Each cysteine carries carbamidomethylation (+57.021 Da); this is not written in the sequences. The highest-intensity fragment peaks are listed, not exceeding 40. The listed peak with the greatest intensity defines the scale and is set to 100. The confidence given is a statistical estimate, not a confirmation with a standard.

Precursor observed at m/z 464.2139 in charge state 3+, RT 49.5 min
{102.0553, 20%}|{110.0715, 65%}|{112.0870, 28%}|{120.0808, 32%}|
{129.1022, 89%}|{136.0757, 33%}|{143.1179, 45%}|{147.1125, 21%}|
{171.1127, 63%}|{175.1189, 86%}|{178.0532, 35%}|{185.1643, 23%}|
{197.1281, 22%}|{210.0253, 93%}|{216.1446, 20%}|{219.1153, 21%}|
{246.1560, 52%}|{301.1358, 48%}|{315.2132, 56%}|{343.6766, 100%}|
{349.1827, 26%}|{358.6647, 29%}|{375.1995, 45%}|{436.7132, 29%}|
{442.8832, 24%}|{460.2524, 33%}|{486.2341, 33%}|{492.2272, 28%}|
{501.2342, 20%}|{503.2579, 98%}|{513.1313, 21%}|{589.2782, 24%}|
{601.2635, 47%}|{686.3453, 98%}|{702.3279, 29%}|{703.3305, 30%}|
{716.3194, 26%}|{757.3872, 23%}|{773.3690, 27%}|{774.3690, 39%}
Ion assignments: {"175.1189": "y1", "349.1827": "y3", "601.2635": "y5", "301.1358": "y5^2", "436.7132": "y8^2", "501.2342": "y9^2", "492.2272": "y9-H2O^2", "102.0553": "imm(E)", "110.0715": "imm(H)", "112.0870": "imm(R-NH3)"}
Peptide: M(ox)ELESALHDSSR
Match confidence: 90%
Modifications: oxidation on M1
Chemical formula: C55H91N17O23S
Cleavages seen: 5 of 11
Species: Mus musculus
Neutral mass: 1389.620 Da
Stretches of unproven order: M1-L3, S5-L7, H8-D9
Probably co-isolated: KLEESDALQEAR, charge 3, m/z 463.57; its peaks: y2 246.1560, y3 375.1995, y4 503.2579, b6 702.3279, b7 773.3690

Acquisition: The sample comes from Mus musculus. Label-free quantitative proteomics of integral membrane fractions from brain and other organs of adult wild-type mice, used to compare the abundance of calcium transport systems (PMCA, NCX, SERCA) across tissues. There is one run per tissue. Experimental condition: genotype: wild type; material: forebrain; extract: integral membrane fraction (carbonate-extracted); time: adult. Proteolytic enzyme: trypsin.